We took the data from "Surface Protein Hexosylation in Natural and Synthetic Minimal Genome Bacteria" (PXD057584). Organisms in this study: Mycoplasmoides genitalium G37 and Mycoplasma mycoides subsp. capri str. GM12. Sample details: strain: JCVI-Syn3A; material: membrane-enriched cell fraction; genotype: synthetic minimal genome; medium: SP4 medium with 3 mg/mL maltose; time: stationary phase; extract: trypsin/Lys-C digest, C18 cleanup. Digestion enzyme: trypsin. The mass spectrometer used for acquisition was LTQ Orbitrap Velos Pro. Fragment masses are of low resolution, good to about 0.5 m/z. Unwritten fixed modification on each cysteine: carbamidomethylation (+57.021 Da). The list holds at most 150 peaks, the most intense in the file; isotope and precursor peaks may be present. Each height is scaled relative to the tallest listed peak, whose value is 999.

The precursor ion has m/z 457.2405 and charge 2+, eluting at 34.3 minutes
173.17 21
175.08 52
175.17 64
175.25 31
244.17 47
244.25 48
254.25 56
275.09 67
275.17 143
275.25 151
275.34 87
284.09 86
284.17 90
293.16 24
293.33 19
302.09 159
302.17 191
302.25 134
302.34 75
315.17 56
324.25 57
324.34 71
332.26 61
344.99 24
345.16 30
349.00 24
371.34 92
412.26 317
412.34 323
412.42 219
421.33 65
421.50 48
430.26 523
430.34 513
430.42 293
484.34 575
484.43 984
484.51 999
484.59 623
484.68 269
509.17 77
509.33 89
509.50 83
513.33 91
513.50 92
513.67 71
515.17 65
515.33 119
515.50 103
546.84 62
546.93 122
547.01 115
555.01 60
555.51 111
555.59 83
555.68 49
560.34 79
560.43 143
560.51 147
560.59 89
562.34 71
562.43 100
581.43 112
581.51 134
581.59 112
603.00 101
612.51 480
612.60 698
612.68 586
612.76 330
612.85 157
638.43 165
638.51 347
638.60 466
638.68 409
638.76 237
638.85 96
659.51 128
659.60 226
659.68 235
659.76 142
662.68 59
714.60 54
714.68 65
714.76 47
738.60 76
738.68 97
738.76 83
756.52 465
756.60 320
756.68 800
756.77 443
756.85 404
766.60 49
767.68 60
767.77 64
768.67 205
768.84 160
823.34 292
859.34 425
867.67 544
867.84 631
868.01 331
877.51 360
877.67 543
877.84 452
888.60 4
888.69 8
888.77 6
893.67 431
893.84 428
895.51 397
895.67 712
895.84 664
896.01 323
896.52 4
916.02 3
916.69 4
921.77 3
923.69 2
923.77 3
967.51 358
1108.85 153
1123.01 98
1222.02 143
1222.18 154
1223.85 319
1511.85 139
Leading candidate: DGEGAPVIR
Est. probability: 80%
Neutral mass: 912.466 Da
Peak labels: 175.17 is y1, 484.51 is y4, 555.51 is y5, 612.60 is y6, 371.34 is y7++, 173.17 is b2, 302.17 is b3, 430.26 is b5, 284.17 is b3-H2O, 412.34 is b5-H2O, 509.33 is b6-H2O